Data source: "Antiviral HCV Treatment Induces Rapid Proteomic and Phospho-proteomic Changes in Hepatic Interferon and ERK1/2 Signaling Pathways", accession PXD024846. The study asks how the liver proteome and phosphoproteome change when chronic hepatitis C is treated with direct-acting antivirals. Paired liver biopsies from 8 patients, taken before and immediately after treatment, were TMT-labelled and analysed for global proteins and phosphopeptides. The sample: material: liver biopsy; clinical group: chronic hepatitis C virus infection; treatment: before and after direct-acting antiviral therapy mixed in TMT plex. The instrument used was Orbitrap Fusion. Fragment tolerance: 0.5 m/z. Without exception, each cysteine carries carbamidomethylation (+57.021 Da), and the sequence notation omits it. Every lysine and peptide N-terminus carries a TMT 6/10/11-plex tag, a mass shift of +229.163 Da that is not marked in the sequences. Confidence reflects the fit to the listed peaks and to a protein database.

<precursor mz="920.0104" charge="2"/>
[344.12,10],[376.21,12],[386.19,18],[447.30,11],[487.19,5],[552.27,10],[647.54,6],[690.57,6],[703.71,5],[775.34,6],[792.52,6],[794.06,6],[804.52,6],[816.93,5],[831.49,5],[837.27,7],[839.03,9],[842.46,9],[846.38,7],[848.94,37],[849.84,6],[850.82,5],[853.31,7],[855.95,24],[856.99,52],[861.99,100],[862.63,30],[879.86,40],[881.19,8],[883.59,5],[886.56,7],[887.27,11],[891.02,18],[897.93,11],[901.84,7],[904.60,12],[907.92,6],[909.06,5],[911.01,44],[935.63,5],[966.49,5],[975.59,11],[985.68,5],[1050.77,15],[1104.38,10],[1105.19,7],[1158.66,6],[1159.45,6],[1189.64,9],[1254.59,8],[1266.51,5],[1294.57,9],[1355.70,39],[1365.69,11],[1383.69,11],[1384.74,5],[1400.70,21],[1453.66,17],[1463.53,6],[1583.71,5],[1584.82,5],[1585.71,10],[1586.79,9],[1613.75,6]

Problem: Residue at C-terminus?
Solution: Lysine, written K.

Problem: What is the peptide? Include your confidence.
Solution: RPS[Phospho]TIAEQTVAK - 95%

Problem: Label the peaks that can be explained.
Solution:
376.21	y1
447.30	y2
647.54	y4
775.34	y5
904.60	y6
975.59	y7
1189.64	y9
1453.66	y11
386.19	b1
935.63	b6
886.56	y6-H2O
1355.70	y11-H3PO4
552.27	b3-H3PO4
846.38	b5-H2O
966.49	b7-H3PO4
1294.57	b10-H3PO4
1365.69	b11-H3PO4
911.01	parent-H2O^2+